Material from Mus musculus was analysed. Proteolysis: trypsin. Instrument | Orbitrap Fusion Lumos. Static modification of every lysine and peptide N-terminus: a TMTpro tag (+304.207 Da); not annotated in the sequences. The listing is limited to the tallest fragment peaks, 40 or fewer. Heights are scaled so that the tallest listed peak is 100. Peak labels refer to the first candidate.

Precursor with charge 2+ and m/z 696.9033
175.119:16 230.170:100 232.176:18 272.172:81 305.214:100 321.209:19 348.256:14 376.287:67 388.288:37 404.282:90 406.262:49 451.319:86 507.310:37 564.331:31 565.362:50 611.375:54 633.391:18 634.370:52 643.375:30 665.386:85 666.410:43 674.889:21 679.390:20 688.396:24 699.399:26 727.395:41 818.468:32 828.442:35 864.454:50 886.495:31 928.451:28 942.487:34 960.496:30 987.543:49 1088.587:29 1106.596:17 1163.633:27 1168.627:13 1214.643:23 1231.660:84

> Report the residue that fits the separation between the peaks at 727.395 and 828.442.
The residue mass of threonine (T) is 101.048, which matches the gap of 101.047.

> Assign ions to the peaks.
451.32 → y1
565.36 → y2
666.41 → y3
886.50 → y5
987.54 → y6
406.26 → b1
507.31 → b2
564.33 → b3
727.40 → b4
828.44 → b5
942.49 → b6
699.40 → a4
688.40 → precursor-NH3++
305.21 → whole tag

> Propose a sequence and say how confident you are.
* TTGYTNK | 0.99

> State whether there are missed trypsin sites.
The peptide contains none.